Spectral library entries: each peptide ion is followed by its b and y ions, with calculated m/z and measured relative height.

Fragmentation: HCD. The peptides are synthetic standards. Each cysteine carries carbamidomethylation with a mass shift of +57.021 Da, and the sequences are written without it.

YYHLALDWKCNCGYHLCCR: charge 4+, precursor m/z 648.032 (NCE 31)
175.119 7 y1
304.636 1 y4^2
327.134 5 b2
335.150 6 y2
373.165 19 y5^2
464.193 53 b3
467.176 2 y10^3
483.208 7 y7^2
495.180 33 y3
509.874 16 y11^3
542.239 1 b12^3
563.223 12 y8^2
571.900 77 y12^3
577.277 18 b4
608.264 45 y4
620.244 16 y9^2
661.287 2 b15^3
671.616 27 y15^3
700.260 100 y10^2
709.311 34 y16^3
745.323 24 y5
754.997 42 y17^3
761.398 9 b6
764.307 30 y11^2
809.352 4 y18^3
841.366 2 b13^2
857.347 17 y12^2
876.425 29 b7
914.860 11 y13^2
965.408 12 y7
971.402 10 y14^2
1006.921 17 y15^2
1062.504 5 b8
1063.463 9 y16^2
1125.439 5 y8
1239.482 4 y9
1399.512 2 y10

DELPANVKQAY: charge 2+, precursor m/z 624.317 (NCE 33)
182.081 17 y1
245.077 100 b2
253.118 7 y2
358.161 8 b3
381.177 2 y3
445.740 38 y8^2
502.282 5 y9^2
509.272 18 y4
608.340 4 y5
722.383 9 y6
739.362 2 b7
793.420 10 y7
890.473 49 y8
995.516 2 b9
1003.557 3 y9
1066.553 3 b10

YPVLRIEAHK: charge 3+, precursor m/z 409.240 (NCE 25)
147.113 8 y1
261.123 3 b2
284.172 1 y2
360.192 1 b3
377.222 1 y6^2
433.764 8 y7^2
436.255 1 b7^2
473.276 1 b4
483.298 33 y8^2
484.251 1 y4
531.825 100 y9^2
540.303 8 b9^2
597.336 1 y5
753.437 1 y6
866.521 1 y7
871.504 1 b7
942.541 1 b8
965.589 1 y8

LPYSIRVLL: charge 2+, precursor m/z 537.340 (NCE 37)
132.102 3 y1
211.144 9 b2
245.186 2 y2
344.254 1 y3
365.716 1 b6^2
374.207 1 b3
415.250 6 b7^2
432.271 1 y7^2
461.239 1 b4
471.792 5 b8^2
480.797 15 y8^2
500.355 7 y4
574.324 1 b5
613.440 11 y5
700.472 92 y6
730.425 2 b6
829.493 4 b7
863.535 100 y7
942.577 1 b8
960.588 29 y8

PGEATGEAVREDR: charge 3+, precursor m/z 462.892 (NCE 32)
155.081 13 b2
175.119 13 y1
284.124 8 b3
290.146 6 y2
355.161 2 b4
373.201 7 y6^2
466.233 6 y8^2
516.757 13 y9^2
552.276 26 y10^2
616.797 24 y11^2
645.308 100 y12^2

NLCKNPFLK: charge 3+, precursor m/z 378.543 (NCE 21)
147.113 14 y1
228.134 11 b2
252.663 63 y4^2
260.197 18 y2
309.684 1 y5^2
315.655 3 b5^2
373.732 8 y6^2
388.165 5 b3
407.265 12 y3
453.747 100 y7^2
504.318 47 y4
510.289 31 y8^2
618.361 8 y5
630.303 14 b5
746.456 2 y6

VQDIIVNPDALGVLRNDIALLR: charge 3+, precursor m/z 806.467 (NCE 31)
175.119 10 y1
228.134 38 b2
343.161 61 b3
456.245 32 b4
569.329 10 b5
585.408 11 y5
712.441 30 y13^2
818.481 53 y15^2
875.502 67 y16^2
925.036 100 y17^2
981.578 96 y18^2
1038.120 32 y19^2
1095.634 93 y20^2

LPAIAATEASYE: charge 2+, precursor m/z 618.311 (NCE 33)
148.060 100 y1
211.144 6 b2
282.181 33 b3
311.124 78 y2
395.265 12 b4
398.156 4 y3
466.302 18 b5
537.340 20 b6
638.387 11 b7
767.430 25 b8
838.467 13 b9
925.499 6 b10

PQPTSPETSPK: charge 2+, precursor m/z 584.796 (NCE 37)
147.113 11 y1
226.119 78 b2
244.166 33 y2
331.198 15 y3
432.245 14 y4
472.240 9 y9^2
658.341 31 y6
745.373 21 y7
846.420 14 y8
943.473 100 y9